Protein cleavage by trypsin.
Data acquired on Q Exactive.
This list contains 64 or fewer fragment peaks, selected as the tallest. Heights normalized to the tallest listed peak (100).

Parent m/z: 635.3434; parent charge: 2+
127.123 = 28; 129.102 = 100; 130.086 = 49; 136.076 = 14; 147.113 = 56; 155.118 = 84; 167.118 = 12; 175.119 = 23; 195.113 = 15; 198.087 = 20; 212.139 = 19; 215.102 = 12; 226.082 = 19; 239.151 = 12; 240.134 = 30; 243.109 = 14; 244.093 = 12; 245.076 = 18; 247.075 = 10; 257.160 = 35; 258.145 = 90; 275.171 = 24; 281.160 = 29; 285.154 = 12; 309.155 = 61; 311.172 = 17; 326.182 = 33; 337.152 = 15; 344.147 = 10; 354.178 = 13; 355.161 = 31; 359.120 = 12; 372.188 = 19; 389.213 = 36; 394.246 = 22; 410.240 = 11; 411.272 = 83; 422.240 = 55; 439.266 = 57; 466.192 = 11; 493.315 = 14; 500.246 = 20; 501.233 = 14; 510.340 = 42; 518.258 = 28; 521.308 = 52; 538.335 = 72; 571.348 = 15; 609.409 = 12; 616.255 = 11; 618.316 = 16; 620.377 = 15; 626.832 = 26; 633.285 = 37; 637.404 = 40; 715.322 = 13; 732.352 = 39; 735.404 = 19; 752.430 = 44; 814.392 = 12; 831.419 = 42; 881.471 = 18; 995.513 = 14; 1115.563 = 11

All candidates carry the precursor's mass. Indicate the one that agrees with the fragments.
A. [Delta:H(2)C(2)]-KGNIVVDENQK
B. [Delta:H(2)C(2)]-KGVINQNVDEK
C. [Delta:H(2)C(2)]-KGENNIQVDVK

Pick A, [Delta:H(2)C(2)]-KGNIVVDENQK. For the b and y ions, the match counts are 17 for A, 6 for B and 4 for C.

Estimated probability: 0.90
Ions assigned:
mz,ion
127.12,a1
129.10,y1-H2O
130.09,y1-NH3
147.11,y1
155.12,b1
195.11,b2-NH3
212.14,b2
215.10,internal VD
226.08,internal EN-H2O
243.11,internal NQ
244.09,internal EN
245.08,internal DE
257.16,y2-H2O
258.15,y2-NH3
275.17,y2
285.15,internal GNI
309.16,b3-NH3
326.18,b3
344.15,internal VDE
359.12,internal DEN
372.19,y3-NH3
389.21,y3
411.27,a4
422.24,b4-NH3
439.27,b4
500.25,y4-H2O
501.23,y4-NH3
510.34,a5
518.26,y4
521.31,b5-NH3
538.34,b5
609.41,a6
616.26,y5-NH3
620.38,b6-NH3
626.83,parent-NH3²⁺
633.29,y5
637.40,b6
715.32,y6-NH3
732.35,y6
735.40,b7-NH3
752.43,b7
814.39,y7-NH3
831.42,y7
881.47,b8
995.51,b9
1115.56,y10